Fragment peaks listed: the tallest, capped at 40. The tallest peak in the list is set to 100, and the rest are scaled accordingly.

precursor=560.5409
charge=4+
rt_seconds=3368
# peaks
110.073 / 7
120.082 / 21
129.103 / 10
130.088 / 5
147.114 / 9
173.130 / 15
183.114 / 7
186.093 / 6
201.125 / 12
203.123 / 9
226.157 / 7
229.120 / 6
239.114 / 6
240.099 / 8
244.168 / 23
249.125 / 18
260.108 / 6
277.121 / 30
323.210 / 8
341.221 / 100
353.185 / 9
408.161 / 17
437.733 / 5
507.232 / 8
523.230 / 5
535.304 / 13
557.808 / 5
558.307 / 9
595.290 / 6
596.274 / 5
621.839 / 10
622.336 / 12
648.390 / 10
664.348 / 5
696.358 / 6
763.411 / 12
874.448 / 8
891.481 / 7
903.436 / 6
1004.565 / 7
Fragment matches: y3 at 341.221, b2 at 277.121, y2 at 244.168, imm F at 120.082, a2 at 249.125, b3 at 408.161, y5 at 535.304, internal-LD-CO at 201.125, y7 at 763.411, y11-NH3 2+ at 622.336, y6 at 648.390, y11-H2O 2+ at 621.839, y1-H2O at 129.103, y10-NH3 2+ at 558.307, y1 at 147.114, y8-NH3 at 874.448, b4 at 507.232, y3-H2O at 323.210, y9 at 1004.565, y8 at 891.481, imm H at 110.073, y2-H2O at 226.157, internal-MQ at 260.108, internal-LD at 229.120, y12 2+ at 696.358, y8-NH3 2+ at 437.733, y1-NH3 at 130.088, y10-H2O 2+ at 557.808
Sequences that fit:
  FEMVLDLMQQLQDLGHPPK: 99%
Elemental formula: C100H159N25O29S2; Theoretical neutral mass: 2238.1177 Da; Share of listed intensity explained: 82%; Organism: Homo sapiens

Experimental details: The sample was taken from Homo sapiens. Protease: trypsin. The experiment used HCD for fragmentation.